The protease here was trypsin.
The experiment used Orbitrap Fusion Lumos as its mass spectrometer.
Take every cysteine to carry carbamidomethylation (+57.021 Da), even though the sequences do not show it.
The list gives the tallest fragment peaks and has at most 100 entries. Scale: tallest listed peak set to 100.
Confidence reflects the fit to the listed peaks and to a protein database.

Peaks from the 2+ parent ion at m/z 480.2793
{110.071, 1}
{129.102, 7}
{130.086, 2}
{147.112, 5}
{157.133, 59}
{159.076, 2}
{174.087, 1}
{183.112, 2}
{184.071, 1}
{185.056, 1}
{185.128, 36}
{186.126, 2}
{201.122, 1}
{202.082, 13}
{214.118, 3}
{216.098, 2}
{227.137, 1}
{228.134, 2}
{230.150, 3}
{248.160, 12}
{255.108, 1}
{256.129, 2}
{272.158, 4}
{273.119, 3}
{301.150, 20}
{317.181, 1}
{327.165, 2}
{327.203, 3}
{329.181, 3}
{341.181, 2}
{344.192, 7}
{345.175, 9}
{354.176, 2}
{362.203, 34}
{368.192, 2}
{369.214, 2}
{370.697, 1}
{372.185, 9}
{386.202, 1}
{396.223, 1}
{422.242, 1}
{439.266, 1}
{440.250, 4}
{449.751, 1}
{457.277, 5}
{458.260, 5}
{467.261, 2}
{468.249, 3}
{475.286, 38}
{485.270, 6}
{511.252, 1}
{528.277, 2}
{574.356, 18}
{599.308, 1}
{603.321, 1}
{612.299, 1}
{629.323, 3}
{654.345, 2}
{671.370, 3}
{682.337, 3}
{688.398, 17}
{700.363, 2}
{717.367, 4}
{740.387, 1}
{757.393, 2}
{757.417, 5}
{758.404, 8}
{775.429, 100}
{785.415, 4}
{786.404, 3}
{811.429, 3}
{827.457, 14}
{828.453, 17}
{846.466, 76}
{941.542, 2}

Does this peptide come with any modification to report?
None to report.

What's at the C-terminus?
Lysine [K].

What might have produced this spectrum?
IASNVLNTK
Confidence: 99%
Next best: none found

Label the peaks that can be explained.
775.43 y7, 846.47 y8, 157.13 a2, 475.29 y4, 185.13 b2, 362.20 y3, 301.15 internal SNV, 574.36 y5, 828.45 y8-H2O, 688.40 y6, 202.08 internal SN, 248.16 y2, 345.18 y3-NH3, 372.19 internal ASNV, 758.40 y7-NH3, 344.19 y3-H2O, 129.10 y1-H2O, 485.27 b5, 458.26 y4-NH3, 457.28 y4-H2O, 147.11 y1, 757.42 y7-H2O, 272.16 b3, 671.37 y6-NH3, 273.12 internal ASN, 468.25 b5-NH3, 214.12 internal NV, 327.20 internal NVL, 329.18 internal LNT, 230.15 y2-H2O, 216.10 internal NT, 159.08 internal AS, 228.13 internal LN, 130.09 y1-NH3, 467.26 b5-H2O, 368.19 b4-H2O, 255.11 internal ASN-H2O, 174.09 internal SN-CO, 386.20 b4, 184.07 internal SN-H2O

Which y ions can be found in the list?
y1, y2, y3, y4, y5, y6, y7 and y8.

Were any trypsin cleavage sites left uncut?
None.

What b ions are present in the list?
b2, b3, b4 and b5.

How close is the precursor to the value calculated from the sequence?
By calculation the m/z is 480.2796, which means an error of -0.7 ppm.